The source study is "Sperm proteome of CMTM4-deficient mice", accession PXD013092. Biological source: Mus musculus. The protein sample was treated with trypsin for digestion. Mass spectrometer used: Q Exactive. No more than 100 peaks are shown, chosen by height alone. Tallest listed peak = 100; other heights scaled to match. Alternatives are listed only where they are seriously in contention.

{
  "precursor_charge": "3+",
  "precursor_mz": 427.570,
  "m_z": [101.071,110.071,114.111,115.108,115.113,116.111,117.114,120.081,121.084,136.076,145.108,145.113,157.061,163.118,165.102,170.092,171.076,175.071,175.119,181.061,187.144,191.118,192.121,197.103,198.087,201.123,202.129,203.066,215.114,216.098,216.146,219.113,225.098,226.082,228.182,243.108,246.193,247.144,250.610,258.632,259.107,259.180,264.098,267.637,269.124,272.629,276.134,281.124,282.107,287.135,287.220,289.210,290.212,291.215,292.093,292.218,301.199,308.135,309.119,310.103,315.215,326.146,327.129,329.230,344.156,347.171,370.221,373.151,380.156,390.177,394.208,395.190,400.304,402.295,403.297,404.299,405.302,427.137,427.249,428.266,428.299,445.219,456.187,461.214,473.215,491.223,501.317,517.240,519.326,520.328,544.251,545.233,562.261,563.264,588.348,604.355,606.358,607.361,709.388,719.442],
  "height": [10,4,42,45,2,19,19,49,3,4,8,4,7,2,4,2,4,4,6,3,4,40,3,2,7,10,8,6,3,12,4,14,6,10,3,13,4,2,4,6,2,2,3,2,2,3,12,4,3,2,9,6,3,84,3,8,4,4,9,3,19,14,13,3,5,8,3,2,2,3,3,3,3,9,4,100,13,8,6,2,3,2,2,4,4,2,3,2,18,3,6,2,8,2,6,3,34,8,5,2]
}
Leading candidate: AFQNTLSDLK[iTRAQ4plex], probability 99%
Mods: an iTRAQ 4-plex tag on K10 | Elemental formula: C54[13C]3H93N14[15N]O18 | Bond coverage: 8 of 9 | Precursor neutral mass: 1279.688 Da | Residues the ladder does not order: A1-F2
Marked peaks: {"101.071": "imm. Q", "114.111": "reporter", "115.108": "reporter", "115.113": "reporter", "116.111": "reporter", "117.114": "reporter", "120.081": "imm. F", "121.084": "imm. F isotope", "145.108": "tag ion", "175.071": "internal SD-CO", "191.118": "a2+", "192.121": "a2+ isotope", "198.087": "internal NT-H2O", "201.123": "internal LS", "203.066": "internal SD", "215.114": "internal QN-CO", "216.098": "internal NT", "219.113": "b2+", "243.108": "internal QN", "276.134": "internal FQ", "291.215": "y1+", "292.218": "y1+ isotope", "326.146": "internal QNT-H2O", "344.156": "internal QNT", "347.171": "b3+", "390.177": "internal FQN", "404.299": "y2+", "405.302": "y2+ isotope", "461.214": "b4+", "491.223": "internal FQNT", "501.317": "y3-H2O+", "519.326": "y3+", "520.328": "y3+ isotope", "544.251": "b5-H2O+", "545.233": "b5-NH3+", "562.261": "b5+", "563.264": "b5+ isotope", "588.348": "y4-H2O+", "606.358": "y4+", "607.361": "y4+ isotope", "719.442": "y5+"}